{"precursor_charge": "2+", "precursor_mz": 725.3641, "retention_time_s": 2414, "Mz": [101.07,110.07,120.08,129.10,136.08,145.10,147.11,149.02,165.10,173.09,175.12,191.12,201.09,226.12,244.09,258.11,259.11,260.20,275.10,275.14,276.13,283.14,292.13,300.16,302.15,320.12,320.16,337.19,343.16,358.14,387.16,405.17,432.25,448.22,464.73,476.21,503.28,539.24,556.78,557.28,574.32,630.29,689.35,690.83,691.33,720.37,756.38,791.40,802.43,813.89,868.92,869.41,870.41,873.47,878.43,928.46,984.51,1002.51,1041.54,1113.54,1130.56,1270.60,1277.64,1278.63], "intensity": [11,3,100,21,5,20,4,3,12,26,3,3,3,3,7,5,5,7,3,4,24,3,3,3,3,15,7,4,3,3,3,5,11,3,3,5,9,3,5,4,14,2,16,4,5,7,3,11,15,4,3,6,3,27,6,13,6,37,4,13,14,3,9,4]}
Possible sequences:
1) TAFQEALDAAGDKL (99%)
Modified residues: none
Molecular formula: C63H100N16O23
Marked peaks: 260.20 y2+, 432.25 y4+, 503.28 y5+, 574.32 y6+, 689.35 y7+, 802.43 y8+, 873.47 y9+, 1002.51 y10+, 1130.56 y11+, 1277.64 y12+, 173.09 b2+, 320.16 b3+, 448.22 b4+, 984.51 y10-H2O+, 1113.54 y11-NH3+, 556.78 y11-H2O++, 557.28 y11-NH3++, 302.15 b3-H2O+, 630.29 b6-H2O+, 145.10 a2+, 201.09 int. EA, 244.09 int. AGD, 258.11 int. QE, 276.13 int. FQ, 300.16 int. ALD, 387.16 int. FQE-H2O, 405.17 int. FQE, 476.21 int. AFQE, 101.07 imm(Q), 120.08 imm(F)

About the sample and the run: Organism of origin: Homo sapiens. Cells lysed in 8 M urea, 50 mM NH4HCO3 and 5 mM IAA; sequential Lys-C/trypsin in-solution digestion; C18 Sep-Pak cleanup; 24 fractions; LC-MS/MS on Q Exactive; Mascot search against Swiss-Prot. Recorded for this sample: run type: fraction series; strain: Hep3B; material: cells; health: hepatocellular carcinoma; method: Q Exactive, data-dependent LC-MS/MS; fraction: fraction 3. Fragmentation mode: HCD.